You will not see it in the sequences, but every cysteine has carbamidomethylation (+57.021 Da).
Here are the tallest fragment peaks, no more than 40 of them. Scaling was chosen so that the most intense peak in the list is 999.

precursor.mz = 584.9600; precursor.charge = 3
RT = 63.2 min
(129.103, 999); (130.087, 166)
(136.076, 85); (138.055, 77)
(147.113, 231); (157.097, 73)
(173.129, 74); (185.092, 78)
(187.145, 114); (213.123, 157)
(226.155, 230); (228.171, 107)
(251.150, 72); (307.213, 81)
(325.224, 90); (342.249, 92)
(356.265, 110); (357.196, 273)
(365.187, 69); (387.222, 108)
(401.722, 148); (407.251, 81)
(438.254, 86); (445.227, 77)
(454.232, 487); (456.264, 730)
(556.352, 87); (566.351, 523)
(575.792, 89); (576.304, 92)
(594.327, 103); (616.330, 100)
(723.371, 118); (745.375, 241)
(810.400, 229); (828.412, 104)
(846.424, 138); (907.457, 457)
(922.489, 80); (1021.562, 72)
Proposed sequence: KTLDTGETPSETKMSK, probability 0.90
PTMs: none; Calculated monoisotopic mass: 1751.8611 Da; Matched intensity: 51%; Bond coverage: 8 of 15; Source protein: CCR4-NOT transcription complex subunit 11 (CNOT11, Q9UKZ1); Precursor neutral mass: 1751.858 Da; Residues the ladder does not order: K1-G6, T12-K13, M14-S15
Assignments: y1-H2O (129.10) | y8^2 (454.23) | y8 (907.46) | b7 (745.38) | y1 (147.11) | y7 (810.40) | y1-NH3 (130.09) | b2-NH3 (213.12) | b8 (846.42) | y6 (723.37) | b8-H2O (828.41) | y5 (594.33) | b6 (616.33) | b3-H2O (325.22) | y8-H2O^2 (445.23) | y3 (365.19)

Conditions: Sampled organism(s): Homo sapiens. Recorded for this sample: material: glioblastoma cell line cells. Fragmentation = HCD.